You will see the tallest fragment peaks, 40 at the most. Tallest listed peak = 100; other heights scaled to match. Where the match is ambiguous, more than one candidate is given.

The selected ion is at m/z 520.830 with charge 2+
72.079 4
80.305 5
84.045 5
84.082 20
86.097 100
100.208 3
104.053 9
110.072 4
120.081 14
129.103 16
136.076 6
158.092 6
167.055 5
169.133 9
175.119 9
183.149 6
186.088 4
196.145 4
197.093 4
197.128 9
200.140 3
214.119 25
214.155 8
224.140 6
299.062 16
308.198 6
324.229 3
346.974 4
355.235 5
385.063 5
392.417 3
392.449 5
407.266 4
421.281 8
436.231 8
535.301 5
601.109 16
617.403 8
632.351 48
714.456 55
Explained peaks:
- 407.27: y3
- 617.40: y5
- 714.46: y6
- 214.12: b2
- 129.10: y1-H2O
- 197.09: b2-NH3
- 308.20: internal-LPP
- 324.23: internal-PII
- 421.28: internal-LPPI
- 72.08: imm V
- 84.08: imm K-NH3
- 86.10: imm L/I
- 120.08: imm F
ID: VNLPPIIFK (confidence 99%)
PTMs: none
Calculated mass: 1039.6430 Da
Matched intensity: 55%
Bonds covered: 4 of 8
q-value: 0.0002
Organism: Schistosoma mansoni
Observed mass: 1039.645 Da
Residues the ladder does not order: V1-N2, P5-I6, I7-K9

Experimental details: In terms of species, the sample is from Schistosoma mansoni. Recorded for this sample: material: esophageal fragment; time: adult, 45 days after mouse infection. Proteins were proteolysed with trypsin.